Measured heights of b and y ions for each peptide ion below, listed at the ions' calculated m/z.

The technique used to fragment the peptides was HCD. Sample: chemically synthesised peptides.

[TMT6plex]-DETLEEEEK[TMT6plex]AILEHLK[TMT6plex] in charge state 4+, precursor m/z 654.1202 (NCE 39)
313.7130 579 y3²⁺
345.1971 80 b1
376.2757 999 y1
378.2343 60 y4²⁺
434.7763 70 y5²⁺
470.6463 10 y8³⁺
474.2397 120 b2
489.3598 949 y2
513.6605 20 y9³⁺
526.8369 10 y7²⁺
556.6747 10 y10³⁺
575.2874 240 b3
599.6889 10 y11³⁺
626.4187 360 y3
688.3715 270 b4
705.4659 30 y8²⁺
709.0403 60 b14³⁺
755.4613 170 y4
769.9872 30 y9²⁺
781.4035 230 b9²⁺
816.9221 500 b10²⁺
817.4141 639 b5
834.5084 20 y10²⁺
868.5453 140 y5
873.4641 270 b11²⁺
899.0297 20 y11²⁺
930.0062 140 b12²⁺
946.4567 80 b6
963.5510 20 y12²⁺
981.6295 20 y6
994.5274 220 b13²⁺
1052.6665 10 y7
1075.4993 30 b7
1204.5419 20 b8

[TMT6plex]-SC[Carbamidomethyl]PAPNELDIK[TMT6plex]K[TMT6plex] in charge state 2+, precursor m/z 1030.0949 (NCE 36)
317.2022 470 b1
376.2757 450 y1
477.2329 999 b2
574.2856 180 b3
645.3228 769 b4
707.9371 370 y8²⁺
733.5336 490 y2
743.4557 60 y9²⁺
791.9821 240 y10²⁺
842.4606 110 b11²⁺
846.6177 899 y3
856.4185 90 b6
871.9974 150 y11²⁺
961.6447 260 y4
985.4611 190 b7
1074.7288 220 y5
1098.5452 110 b8
1203.7712 80 y6
1213.5720 519 b9
1317.8142 50 y7
1326.6561 90 b10
1414.8669 579 y8
1485.9041 70 y9
1582.9569 310 y10
1683.9141 40 b11
1742.9875 40 y11

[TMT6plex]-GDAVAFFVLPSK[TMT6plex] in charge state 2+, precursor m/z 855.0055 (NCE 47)
287.1917 80 b1
376.2757 230 y1
402.2186 999 b2
463.3078 100 y2
473.2557 619 b3
560.3605 350 y3
572.3242 470 b4
643.3613 500 b5
673.4446 60 y4
790.4297 280 b6
937.4981 100 b7
1036.5665 30 b8

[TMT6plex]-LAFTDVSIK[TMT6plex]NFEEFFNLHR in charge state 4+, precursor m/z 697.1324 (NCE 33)
156.5926 10 y2²⁺
175.1190 180 y1
213.1346 10 y3²⁺
270.1561 30 y4²⁺
312.1779 150 y2
343.2543 60 b1
343.6903 80 y5²⁺
414.2914 200 b2
417.2245 130 y6²⁺
425.2619 130 y3
481.7458 50 y7²⁺
539.3049 340 y4
546.2671 30 y8²⁺
561.3598 290 b3
608.3316 10 y12³⁺
619.8013 30 y9²⁺
637.3422 30 y13³⁺
662.4075 130 b4
670.3651 40 y14³⁺
686.3733 410 y5
717.4421 380 b9²⁺
774.4635 350 b10²⁺
777.4344 999 b5
833.4417 300 y6
847.9977 90 b11²⁺
855.4517 270 y11²⁺
876.5028 150 b6
911.9937 90 y12²⁺
912.5190 240 b12²⁺
955.5098 280 y13²⁺
962.4843 310 y7
963.5349 330 b7
977.0403 250 b13²⁺
1005.0439 40 y14²⁺
1050.5745 60 b14²⁺
1062.5574 30 y15²⁺
1091.5269 180 y8
1181.1302 20 b16²⁺
1238.5953 30 y9
1352.6382 50 y10

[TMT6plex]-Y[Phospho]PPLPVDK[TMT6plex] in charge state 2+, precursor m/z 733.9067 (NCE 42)
344.2156 150 y4²⁺
376.2757 829 y1
473.1999 979 b1
491.3027 290 y2
497.8104 160 y7²⁺
570.2526 180 b2
590.3711 90 y3
687.4238 999 y4
780.3895 140 b4
800.5079 90 y5
897.5607 140 y6
994.6135 230 y7
1091.5376 20 b7

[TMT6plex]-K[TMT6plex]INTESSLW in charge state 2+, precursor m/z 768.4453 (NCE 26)
205.0972 70 y1
318.1812 60 y2
458.3050 30 b4²⁺
522.8263 180 b5²⁺
566.3423 200 b6²⁺
587.4281 50 b1
609.8583 839 b7²⁺
666.4004 999 b8²⁺
700.5121 20 b2
814.5551 20 b3
915.6028 10 b4
1044.6454 40 b5
1131.6774 40 b6
1218.7095 60 b7
1331.7935 30 b8

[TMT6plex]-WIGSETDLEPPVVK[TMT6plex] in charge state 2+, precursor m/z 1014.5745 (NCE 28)
376.2757 320 y1
416.2495 200 b1
475.3441 160 y2
529.3336 200 b2
574.4125 10 y3
586.3550 60 b3
671.4653 60 y4
673.3871 50 b4
768.5181 999 y5
802.4297 110 b5
897.5607 90 y6
903.4774 40 b6
1010.6448 200 y7
1018.5043 290 b7
1125.6716 30 y8
1131.5884 100 b8
1226.7194 50 y9
1260.6310 569 b9
1355.7620 20 y10
1357.6837 20 b10
1442.7939 10 y11
1499.8154 70 y12
1553.8049 30 b12
1612.8995 40 y13
1652.8733 40 b13

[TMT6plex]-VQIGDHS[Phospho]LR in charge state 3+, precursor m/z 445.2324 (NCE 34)
175.1190 240 y1
288.2030 200 y2
296.6338 210 y4²⁺
329.2386 380 b1
354.1472 30 y5²⁺
382.6580 30 y6²⁺
440.2479 50 b6²⁺
455.2014 40 y3
457.2972 999 b2
570.3813 60 b3
742.4297 220 b5
764.3087 20 y6

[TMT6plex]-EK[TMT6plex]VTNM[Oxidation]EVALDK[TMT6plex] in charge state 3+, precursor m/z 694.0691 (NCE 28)
376.2757 500 y1
653.8575 500 b7²⁺
675.4238 999 y4
703.3917 999 b8²⁺

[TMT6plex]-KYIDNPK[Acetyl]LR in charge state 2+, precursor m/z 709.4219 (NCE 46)
175.1190 999 y1
288.2030 170 y2
521.3285 519 b2
555.3613 330 y4
634.4125 170 b3
669.4042 879 y5
749.4395 529 b4
784.4312 60 y6
863.4824 330 b5
960.5352 90 b6

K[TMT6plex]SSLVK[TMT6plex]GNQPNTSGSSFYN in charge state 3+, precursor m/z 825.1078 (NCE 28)
133.0608 70 y1
296.1241 240 y2
443.1925 30 y3
530.2245 20 y4
551.3734 230 b6²⁺
579.8842 40 b7²⁺
636.9056 130 b8²⁺
645.4133 50 b4
700.9349 999 b9²⁺
806.4828 160 b11²⁺
857.0066 190 b12²⁺
900.5226 150 b13²⁺
929.0333 60 b14²⁺
972.5494 150 b15²⁺
1016.0654 160 b16²⁺
1073.4534 100 y10
1089.5996 240 b17²⁺
1171.1312 40 b18²⁺

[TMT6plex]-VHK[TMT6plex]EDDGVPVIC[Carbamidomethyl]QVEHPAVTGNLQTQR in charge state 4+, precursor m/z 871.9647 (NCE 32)
175.1190 105 y1
329.2386 53 b1
534.3161 210 b5²⁺
591.8296 315 b6²⁺
592.8228 158 y11²⁺
620.3403 105 b7²⁺
661.3522 105 y12²⁺
669.8745 579 b8²⁺
767.7402 158 b16³⁺
767.9351 368 b10²⁺
816.4323 105 y7
824.4772 263 b11²⁺
904.4925 105 b12²⁺
917.4799 210 y8
968.5218 210 b13²⁺
1016.5483 105 y9
1018.0560 105 b14²⁺
1074.0549 158 y19²⁺
1082.5773 263 b15²⁺
1087.5854 105 y10
1152.0999 105 y21²⁺
1182.6519 53 b6
1184.6382 999 y11
1321.6971 105 y12
1338.7418 105 b8
1450.7397 53 y13